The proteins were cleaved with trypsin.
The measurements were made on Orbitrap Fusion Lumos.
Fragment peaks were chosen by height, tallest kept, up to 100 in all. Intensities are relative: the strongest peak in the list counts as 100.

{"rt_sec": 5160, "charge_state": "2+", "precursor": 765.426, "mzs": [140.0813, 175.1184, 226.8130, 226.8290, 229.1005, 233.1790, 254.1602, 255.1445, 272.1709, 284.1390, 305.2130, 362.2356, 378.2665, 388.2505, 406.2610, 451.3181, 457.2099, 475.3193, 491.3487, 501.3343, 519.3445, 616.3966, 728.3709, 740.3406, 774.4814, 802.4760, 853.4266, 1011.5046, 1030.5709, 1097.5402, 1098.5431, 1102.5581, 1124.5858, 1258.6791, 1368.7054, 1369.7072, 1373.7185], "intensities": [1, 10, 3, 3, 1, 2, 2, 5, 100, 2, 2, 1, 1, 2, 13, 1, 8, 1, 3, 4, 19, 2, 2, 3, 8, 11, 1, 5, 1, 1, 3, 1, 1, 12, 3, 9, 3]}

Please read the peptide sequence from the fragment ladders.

The precursor sits at m/z 765.426 with charge 2+, so the neutral mass is 1528.837 Da.

Series: y; read from: C-terminus; start: water plus a proton (19.018):
y1 175.1184: +156.1006 = R
y2 272.1709: +97.0525 = P
y ion 728.3709: +456.2000 = a gap (residues unknown)
y ion 1011.5046: +283.1337 = a mass that would fit P + W
y ion 1124.5858: +113.0812 = L/I
Whole peptide (MH+) minus the last y ion: 405.26 = T with the terminal +304.21

b series, N-terminal residue first, counted from a proton (1.007):
b1 406.2610: +405.2537 = T with the terminal +304.21
b2 519.3445: +113.0835 = L/I
b3 616.3966: +97.0521 = P
b4 802.4760: +186.0794 = W
b6 1030.5709: +228.0949 = a mass that would fit D + L/I, or E + V, or M + P, or N + N
b8 1258.6791: +228.1082 = a mass that would fit D + L/I, or E + V, or M + P
Interval from the last b ion to the full peptide (MH+ less H2O): 253.16 = a mass that would fit P + R

What the steps support is [+304.2071]-TLPW[228.0949][228.1082]PR; they leave the rest open. Mass does not tell L from I, so L stands for either.

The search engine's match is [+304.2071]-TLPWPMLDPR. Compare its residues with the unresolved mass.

PM weighs 228.093, for the gap of 228.0949.
LD weighs 228.111, for the gap of 228.1082.
Peptide mass: 1528.840 Da (calculated).

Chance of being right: 99%
What each peak is: 175.1184 y1, 229.1005 int(PM), 254.1602 y2-H2O, 255.1445 y2-NH3, 272.1709 y2, 284.1390 int(PW), 305.2130 whole tag, 378.2665 a1, 406.2610 b1, 457.2099 int(PMLD), 491.3487 a2, 501.3343 b2-H2O, 519.3445 b2, 616.3966 b3, 728.3709 y6, 740.3406 int(PWPMLD), 774.4814 a4, 802.4760 b4, 1011.5046 y8, 1030.5709 b6, 1124.5858 y9, 1258.6791 b8